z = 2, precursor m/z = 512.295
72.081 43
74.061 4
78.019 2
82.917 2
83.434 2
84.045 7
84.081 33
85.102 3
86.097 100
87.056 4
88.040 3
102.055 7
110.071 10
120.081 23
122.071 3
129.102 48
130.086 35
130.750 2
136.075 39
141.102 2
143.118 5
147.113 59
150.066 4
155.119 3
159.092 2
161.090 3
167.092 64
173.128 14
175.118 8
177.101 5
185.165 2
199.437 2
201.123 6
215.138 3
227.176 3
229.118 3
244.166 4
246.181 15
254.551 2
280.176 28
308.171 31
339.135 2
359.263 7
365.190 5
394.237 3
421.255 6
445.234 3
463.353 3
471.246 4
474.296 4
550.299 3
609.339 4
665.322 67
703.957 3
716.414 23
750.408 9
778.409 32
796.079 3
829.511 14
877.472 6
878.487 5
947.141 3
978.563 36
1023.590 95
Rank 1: H[Carbamidomethyl]LLEDLVK 0.70; alternatively [Carbamidomethyl]-HLLEDLVK 0.20
Measured neutral mass: 1022.575 Da
Ion assignments under the best match:
- immonium V, 72.081
- immonium E-H2O, 84.045
- immonium K-NH3, 84.081
- immonium L/I, 86.097
- immonium D, 88.040
- immonium E, 102.055
- immonium H, 110.071
- y1-H2O, 129.102
- y1-NH3, 130.086
- y1, 147.113
- a1, 167.092
- internal-DL-CO, 201.123
- internal-LL, 227.176
- internal-DL, 229.118
- y2, 246.181
- a2, 280.176
- b2, 308.171
- y3, 359.263
- b3, 421.255
- internal-LLED, 471.246
- y4, 474.296
- b4, 550.299
- b5, 665.322
- y6, 716.414
- a6, 750.408
- b6, 778.409
- y7, 829.511
- b7, 877.472

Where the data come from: Species: Flavobacterium johnsoniae. The sample: strain: CJ1827 (streptomycin-resistant derivative of ATCC 17061); material: cell lysate; medium: Casitone Yeast Extract (CYE); extract: anti-GFP co-immunoprecipitation after DSSO cross-linking. The protease used was trypsin. Acquisition was done on Q Exactive Plus. Where isotope peaks gave a fragment's charge, it was converted to its singly charged m/z.